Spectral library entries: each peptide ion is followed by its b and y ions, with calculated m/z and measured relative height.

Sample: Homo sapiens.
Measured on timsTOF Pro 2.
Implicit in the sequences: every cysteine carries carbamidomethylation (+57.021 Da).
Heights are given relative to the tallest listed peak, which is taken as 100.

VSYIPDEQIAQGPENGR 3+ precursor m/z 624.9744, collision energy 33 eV
346.183	67	y3
350.171	100	b3
463.255	65	b4
572.279	63	y5
629.300	87	y6
675.335	33	b6
705.834	76	y13++
757.359	87	y7
804.377	17	b7
828.396	44	y8
932.436	48	b8
941.480	48	y9
1045.520	32	b9

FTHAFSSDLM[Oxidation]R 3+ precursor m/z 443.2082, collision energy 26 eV
386.182	41	b3
435.238	63	y3
457.219	68	b4
550.265	100	y4
604.288	41	b5
691.320	44	b6
724.329	64	y6

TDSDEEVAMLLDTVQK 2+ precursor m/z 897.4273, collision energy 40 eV
275.171	69	y2
419.141	64	b4
548.183	53	b5
590.314	85	y5
677.226	100	b6
703.398	97	y6
776.294	51	b7
816.483	64	y7
847.332	55	b8
947.523	39	y8
978.372	15	b9
1018.560	64	y9
1091.456	10	b10
1117.629	39	y10
1246.671	28	y11

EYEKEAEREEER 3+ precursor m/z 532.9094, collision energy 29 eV
459.717	45	y7++
524.239	76	y8++
562.247	41	y4
588.286	100	y9++
652.807	56	y10++
734.339	48	y11++

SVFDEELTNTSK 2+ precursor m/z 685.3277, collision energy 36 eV
449.203	28	b4
550.283	11	y5
663.367	100	y6
707.288	34	b6
792.410	70	y7
921.452	38	y8
1036.479	57	y9
1183.548	69	y10

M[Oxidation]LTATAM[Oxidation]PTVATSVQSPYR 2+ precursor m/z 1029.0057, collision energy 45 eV
433.212	31	b4
522.267	73	y4
534.259	23	b5
650.326	100	y5
749.394	73	y6
752.332	72	b7
950.432	95	b9